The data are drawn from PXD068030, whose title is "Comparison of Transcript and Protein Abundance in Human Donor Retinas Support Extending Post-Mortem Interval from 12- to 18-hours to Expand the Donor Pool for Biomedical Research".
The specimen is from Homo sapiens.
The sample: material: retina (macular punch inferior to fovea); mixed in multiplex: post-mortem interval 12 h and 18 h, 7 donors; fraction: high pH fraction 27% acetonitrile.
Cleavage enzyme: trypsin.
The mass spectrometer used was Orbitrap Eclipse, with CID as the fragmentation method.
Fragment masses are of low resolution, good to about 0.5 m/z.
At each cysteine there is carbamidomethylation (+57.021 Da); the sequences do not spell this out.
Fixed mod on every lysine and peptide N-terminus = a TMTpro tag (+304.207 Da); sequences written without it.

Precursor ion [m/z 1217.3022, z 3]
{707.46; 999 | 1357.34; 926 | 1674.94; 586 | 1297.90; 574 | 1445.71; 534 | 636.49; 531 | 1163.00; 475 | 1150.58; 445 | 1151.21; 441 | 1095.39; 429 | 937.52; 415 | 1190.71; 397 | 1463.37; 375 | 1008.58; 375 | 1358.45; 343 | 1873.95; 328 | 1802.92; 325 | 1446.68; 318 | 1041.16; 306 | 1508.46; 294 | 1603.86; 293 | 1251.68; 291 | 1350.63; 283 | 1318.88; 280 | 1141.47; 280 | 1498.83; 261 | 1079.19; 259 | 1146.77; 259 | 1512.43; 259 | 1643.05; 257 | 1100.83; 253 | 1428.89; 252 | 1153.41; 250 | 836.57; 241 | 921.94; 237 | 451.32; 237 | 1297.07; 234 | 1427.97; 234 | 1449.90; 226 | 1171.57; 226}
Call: QQVEGTAQEAVSAAGAAAQQVVDQATEAGQK, high
PTMs: only the fixed ones | Molecular formula: C140[13C]14H255N41[15N]4O56 | Calculated monoisotopic mass: 3648.8840 Da | Matched intensity: 60% | Bonds covered: 15 of 30 | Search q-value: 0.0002 | Source protein: Adipogenesis regulatory factor (ADIRF, Q15847) | Position in protein: 11-41 | Taxon: Homo sapiens | Neutral mass: 3648.885 Da | Stretches of unproven order: Q1-Q8, E9-V11, S12-A13, G15-A16, A18-Q20, D23-Q24, G29-Q30
Assignments: 451.32 -> y1, 636.49 -> y3, 707.46 -> y4, 836.57 -> y5, 937.52 -> y6, 1008.58 -> y7, 1100.83 -> b20(2+), 1141.47 -> b21-H2O(2+), 1146.77 -> b8, 1150.58 -> b21(2+), 1251.68 -> y9, 1350.63 -> y10, 1357.34 -> b25(2+), 1445.71 -> b11, 1446.68 -> b11 iso1, 1449.90 -> y11, 1463.37 -> b27-H2O(2+), 1498.83 -> b28-H2O(2+), 1603.86 -> b13, 1674.94 -> b14, 1802.92 -> b16, 1873.95 -> b17